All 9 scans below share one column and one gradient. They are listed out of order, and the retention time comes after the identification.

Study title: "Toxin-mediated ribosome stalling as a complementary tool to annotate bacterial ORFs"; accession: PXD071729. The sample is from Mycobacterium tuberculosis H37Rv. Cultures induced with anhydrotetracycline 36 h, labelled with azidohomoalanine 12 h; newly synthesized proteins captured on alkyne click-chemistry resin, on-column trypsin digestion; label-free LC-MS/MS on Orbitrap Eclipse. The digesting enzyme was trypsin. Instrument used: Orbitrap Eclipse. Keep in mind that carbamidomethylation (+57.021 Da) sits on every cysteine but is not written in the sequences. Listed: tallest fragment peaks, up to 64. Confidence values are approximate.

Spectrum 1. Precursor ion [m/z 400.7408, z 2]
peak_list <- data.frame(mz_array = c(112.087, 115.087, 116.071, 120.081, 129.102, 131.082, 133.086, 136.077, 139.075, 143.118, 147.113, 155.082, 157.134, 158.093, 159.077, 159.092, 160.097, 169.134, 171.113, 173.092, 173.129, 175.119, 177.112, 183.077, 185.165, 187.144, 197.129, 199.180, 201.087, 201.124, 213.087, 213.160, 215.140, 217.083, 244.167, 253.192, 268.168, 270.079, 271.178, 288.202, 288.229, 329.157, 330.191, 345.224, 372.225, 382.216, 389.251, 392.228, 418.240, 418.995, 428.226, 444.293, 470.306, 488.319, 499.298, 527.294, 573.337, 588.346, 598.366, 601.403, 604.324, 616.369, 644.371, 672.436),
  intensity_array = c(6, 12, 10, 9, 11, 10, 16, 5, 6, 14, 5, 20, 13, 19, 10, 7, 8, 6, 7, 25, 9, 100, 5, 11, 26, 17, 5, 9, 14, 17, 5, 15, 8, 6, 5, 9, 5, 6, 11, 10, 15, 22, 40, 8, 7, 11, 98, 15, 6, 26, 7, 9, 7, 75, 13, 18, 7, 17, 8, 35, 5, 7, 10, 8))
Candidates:
1. RAEAVVR	probable
Fragment annotation: 112.087 R-NH3 immonium, 158.093 y1-NH3, 175.119 y1, 392.228 precursor-NH3^2+, 428.226 b4, 444.293 y4, 499.298 a5, 527.294 b5, 573.337 y5, 644.371 y6
Likely interfering peptide: EALVTIR/2 at m/z 401.25, with 201.087 b2, 288.202 y2, 389.251 y3, 488.319 y4, 601.403 y5, 672.436 y6
RT (min): 87.4

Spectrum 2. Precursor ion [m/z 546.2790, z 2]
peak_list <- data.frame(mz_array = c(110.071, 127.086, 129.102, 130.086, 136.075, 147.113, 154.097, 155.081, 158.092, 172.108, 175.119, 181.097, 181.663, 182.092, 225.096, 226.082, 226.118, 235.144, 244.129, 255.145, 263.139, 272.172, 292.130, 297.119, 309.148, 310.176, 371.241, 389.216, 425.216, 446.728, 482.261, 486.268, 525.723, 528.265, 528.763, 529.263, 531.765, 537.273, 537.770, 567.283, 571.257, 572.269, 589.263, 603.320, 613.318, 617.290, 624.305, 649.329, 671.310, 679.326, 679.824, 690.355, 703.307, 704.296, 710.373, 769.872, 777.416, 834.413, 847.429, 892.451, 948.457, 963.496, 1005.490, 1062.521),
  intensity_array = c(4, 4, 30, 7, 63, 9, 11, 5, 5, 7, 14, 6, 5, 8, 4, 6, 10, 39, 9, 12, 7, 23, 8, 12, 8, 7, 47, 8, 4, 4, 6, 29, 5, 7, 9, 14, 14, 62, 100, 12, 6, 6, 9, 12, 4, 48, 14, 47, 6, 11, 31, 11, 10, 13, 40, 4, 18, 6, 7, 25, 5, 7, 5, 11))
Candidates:
1. QADKYDVPR	secure
Fragment annotation: 136.075 Y immonium, 158.092 y1-NH3, 172.108 a2, 175.119 y1, 182.092 b2-H2O, 244.129 internal DK, 255.145 y2-NH3, 272.172 y2, 297.119 b3-H2O, 371.241 y3, 389.216 y6^2+, 425.216 b4-H2O, 446.728 y7^2+, 486.268 y4, 537.273 precursor-H2O^2+, 537.770 precursor-NH3^2+, 589.263 b5-NH3, 649.329 y5, 703.307 b6-H2O, 704.296 b6-NH3, 777.416 y6, 892.451 y7, 963.496 y8
Likely interfering peptide: VYQNAGGTHPTTTYK/3 at m/z 546.60, with 147.113 y1, 263.139 b2, 310.176 y2, 613.318 y5, 710.373 y6, 847.429 y7, 1062.521 y10
RT (min): 31.4

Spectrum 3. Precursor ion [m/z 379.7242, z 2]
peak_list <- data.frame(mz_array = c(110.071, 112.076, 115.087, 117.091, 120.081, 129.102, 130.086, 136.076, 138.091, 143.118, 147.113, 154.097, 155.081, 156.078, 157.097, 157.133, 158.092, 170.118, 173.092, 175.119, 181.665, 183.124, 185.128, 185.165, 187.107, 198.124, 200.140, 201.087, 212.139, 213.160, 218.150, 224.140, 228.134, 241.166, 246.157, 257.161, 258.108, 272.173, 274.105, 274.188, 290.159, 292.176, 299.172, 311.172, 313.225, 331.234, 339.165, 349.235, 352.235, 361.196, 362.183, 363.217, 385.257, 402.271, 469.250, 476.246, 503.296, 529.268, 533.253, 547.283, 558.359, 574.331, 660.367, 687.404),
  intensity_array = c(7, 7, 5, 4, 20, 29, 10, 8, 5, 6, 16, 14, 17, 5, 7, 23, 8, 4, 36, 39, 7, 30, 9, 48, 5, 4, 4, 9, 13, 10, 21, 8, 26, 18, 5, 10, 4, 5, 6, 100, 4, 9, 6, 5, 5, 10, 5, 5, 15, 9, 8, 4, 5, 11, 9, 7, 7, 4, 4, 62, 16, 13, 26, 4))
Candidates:
1. AEGVAIAK	secure
Fragment annotation: 129.102 y1-H2O, 130.086 y1-NH3, 147.113 y1, 173.092 a2, 200.140 y2-H2O, 201.087 b2, 218.150 y2, 258.108 b3, 313.225 y3-H2O, 331.234 y3, 339.165 b4-H2O, 402.271 y4, 558.359 y6, 687.404 y7
RT (min): 31.7

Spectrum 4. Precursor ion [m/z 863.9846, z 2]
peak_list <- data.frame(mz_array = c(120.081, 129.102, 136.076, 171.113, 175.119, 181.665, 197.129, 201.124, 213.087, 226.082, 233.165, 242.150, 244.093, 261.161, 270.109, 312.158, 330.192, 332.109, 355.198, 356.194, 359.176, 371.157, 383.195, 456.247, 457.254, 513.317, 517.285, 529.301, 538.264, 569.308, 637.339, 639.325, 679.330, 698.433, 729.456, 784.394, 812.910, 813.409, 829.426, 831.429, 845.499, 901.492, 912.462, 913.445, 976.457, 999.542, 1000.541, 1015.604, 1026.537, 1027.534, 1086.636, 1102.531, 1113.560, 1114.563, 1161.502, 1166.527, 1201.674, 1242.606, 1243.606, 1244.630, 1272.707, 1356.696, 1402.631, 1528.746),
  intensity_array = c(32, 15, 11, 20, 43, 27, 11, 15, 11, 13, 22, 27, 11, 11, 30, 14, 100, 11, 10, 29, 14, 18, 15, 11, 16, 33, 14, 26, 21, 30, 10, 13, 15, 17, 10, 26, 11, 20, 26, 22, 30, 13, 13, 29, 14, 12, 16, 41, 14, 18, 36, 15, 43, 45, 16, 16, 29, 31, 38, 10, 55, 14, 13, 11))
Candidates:
1. LQNVADAGIFGKPQLR	secure
Fragment annotation: 120.081 F immonium, 175.119 y1, 242.150 b2, 244.093 internal DAG, 356.194 b3, 513.317 y4, 698.433 y6, 845.499 y7, 1015.604 y9, 1086.636 y10, 1201.674 y11, 1272.707 y12
Likely interfering peptide: TPGDLESLEFVTFDR/2 at m/z 863.43, with 371.157 b4, 538.264 y4, 913.445 y7, 1113.560 y9, 1242.606 y10
RT (min): 122.1

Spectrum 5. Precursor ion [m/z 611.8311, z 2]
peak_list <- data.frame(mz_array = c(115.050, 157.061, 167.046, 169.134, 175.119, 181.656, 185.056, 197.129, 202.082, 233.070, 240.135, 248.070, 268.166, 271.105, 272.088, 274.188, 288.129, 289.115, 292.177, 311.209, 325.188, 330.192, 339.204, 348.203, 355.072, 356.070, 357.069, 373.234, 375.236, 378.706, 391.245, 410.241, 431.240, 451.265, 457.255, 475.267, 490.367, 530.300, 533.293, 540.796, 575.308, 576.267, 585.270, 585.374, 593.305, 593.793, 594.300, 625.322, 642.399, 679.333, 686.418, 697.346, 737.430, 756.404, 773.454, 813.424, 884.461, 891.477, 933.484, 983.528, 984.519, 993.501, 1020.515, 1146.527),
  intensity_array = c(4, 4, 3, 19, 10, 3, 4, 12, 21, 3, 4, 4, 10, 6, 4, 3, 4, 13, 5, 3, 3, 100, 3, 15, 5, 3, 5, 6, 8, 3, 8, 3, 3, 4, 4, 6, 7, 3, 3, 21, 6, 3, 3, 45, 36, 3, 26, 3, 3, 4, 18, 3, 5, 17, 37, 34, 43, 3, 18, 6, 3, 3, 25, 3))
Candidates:
1. AAPVAGPEVAANR	secure
Fragment annotation: 175.119 y1, 240.135 b3, 268.166 internal APV, 311.209 a4, 325.188 internal PVAG, 339.204 b4, 378.706 y7^2+, 410.241 b5, 431.240 y4, 530.300 y5, 540.796 y11^2+, 756.404 y7, 813.424 y8, 884.461 y9, 983.528 y10
Likely interfering peptide: SNSCSTPITVR/2 at m/z 611.30, with 202.082 b2, 274.188 y2, 289.115 b3, 375.236 y3, 585.374 y5, 686.418 y6, 773.454 y7, 933.484 y8, 1020.515 y9
RT (min): 42.3

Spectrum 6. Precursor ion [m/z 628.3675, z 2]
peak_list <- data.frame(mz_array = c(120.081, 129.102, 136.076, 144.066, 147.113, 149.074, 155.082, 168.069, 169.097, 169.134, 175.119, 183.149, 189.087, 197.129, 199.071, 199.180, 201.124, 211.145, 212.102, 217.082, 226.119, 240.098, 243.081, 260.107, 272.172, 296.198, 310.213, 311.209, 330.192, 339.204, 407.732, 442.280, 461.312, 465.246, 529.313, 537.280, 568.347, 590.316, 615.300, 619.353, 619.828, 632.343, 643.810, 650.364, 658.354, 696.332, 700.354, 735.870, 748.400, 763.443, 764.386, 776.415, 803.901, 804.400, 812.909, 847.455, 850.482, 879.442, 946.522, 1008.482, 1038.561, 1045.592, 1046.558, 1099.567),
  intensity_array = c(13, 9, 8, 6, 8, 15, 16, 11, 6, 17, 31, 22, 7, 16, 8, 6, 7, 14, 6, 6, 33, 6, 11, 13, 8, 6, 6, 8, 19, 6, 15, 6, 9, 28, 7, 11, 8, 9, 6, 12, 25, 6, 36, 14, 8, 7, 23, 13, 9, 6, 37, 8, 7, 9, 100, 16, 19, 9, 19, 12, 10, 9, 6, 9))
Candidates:
1. LPVVASVTNLDK	secure
Fragment annotation: 129.102 y1-H2O, 147.113 y1, 183.149 a2, 211.145 b2, 310.213 b3, 590.316 y5, 776.415 y7, 847.455 y8, 946.522 y9, 1045.592 y10
RT (min): 99.3

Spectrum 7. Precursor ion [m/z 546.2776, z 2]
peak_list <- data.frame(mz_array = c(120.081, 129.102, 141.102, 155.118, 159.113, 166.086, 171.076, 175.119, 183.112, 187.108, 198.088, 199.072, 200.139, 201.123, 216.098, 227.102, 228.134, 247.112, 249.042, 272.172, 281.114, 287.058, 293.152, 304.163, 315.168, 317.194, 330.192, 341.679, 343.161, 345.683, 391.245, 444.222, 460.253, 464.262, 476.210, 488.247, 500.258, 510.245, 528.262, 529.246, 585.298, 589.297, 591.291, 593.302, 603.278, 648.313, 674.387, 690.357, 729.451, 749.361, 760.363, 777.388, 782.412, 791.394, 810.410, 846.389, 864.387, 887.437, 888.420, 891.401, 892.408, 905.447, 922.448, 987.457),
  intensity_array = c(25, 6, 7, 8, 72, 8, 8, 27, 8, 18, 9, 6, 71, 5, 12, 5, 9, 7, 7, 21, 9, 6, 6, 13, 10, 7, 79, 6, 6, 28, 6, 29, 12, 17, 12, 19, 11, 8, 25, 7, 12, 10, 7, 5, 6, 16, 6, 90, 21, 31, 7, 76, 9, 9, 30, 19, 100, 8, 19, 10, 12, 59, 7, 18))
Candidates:
1. SVQSPEFAAR	secure
Fragment annotation: 120.081 F immonium, 159.113 a2, 175.119 y1, 187.108 b2, 198.088 internal QS-H2O, 200.139 internal VQ-CO, 216.098 internal QS, 227.102 internal PE, 228.134 internal VQ, 315.168 b3, 317.194 y3, 345.683 y6^2+, 444.222 y8-H2O^2+, 464.262 y4, 593.302 y5, 690.357 y6, 760.363 y7-NH3, 777.388 y7, 887.437 y8-H2O, 888.420 y8-NH3, 905.447 y8
RT (min): 45.9

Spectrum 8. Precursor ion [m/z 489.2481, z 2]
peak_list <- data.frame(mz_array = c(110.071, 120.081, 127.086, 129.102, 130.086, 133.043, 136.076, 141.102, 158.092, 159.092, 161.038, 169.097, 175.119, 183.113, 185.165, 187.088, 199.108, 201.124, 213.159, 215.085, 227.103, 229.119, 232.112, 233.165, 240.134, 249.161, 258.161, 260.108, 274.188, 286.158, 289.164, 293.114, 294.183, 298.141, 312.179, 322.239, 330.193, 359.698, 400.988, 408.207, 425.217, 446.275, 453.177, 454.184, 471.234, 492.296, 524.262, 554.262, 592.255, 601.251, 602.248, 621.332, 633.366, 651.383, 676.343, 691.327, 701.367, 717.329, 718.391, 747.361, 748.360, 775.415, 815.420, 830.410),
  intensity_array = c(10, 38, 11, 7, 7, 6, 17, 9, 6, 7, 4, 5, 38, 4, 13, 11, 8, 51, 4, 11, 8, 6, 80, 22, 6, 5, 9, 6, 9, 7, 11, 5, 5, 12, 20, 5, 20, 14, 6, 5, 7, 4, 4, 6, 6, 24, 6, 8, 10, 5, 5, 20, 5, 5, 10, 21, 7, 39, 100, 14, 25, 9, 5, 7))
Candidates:
1. CVPEAVFR	probable
Fragment annotation: 120.081 F immonium, 133.043 a1, 158.092 y1-NH3, 175.119 y1, 232.112 a2, 260.108 b2, 298.141 internal PEA, 359.698 y6^2+, 492.296 y4, 621.332 y5, 701.367 y6-NH3, 718.391 y6
RT (min): 91.4

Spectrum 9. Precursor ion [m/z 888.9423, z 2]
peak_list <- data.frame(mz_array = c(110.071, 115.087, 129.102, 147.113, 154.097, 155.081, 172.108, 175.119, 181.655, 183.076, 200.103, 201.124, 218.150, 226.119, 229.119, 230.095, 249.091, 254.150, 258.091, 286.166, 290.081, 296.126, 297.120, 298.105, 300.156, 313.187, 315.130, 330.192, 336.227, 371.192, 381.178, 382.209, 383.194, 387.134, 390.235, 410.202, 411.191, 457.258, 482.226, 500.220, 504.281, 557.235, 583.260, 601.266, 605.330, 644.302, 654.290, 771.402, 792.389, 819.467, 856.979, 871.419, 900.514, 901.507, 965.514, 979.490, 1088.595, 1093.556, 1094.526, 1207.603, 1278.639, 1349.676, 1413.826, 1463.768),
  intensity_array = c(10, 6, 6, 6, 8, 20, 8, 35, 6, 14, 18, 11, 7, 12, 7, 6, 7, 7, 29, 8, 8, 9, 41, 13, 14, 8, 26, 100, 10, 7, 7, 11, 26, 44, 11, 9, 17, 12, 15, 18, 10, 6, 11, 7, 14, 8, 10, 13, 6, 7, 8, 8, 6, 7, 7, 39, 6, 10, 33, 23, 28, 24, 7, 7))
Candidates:
1. QADIAALDCTLTTVER	secure
Fragment annotation: 172.108 a2, 175.119 y1, 183.076 b2-NH3, 200.103 b2, 297.120 b3-H2O, 298.105 b3-NH3, 300.156 internal ADI, 315.130 b3, 371.192 internal ADIA, 410.202 b4-H2O, 411.191 b4-NH3, 482.226 b5-NH3, 504.281 y4, 605.330 y5, 819.467 y7, 979.490 y8, 1094.526 y9, 1207.603 y10, 1278.639 y11, 1349.676 y12
RT (min): 102.1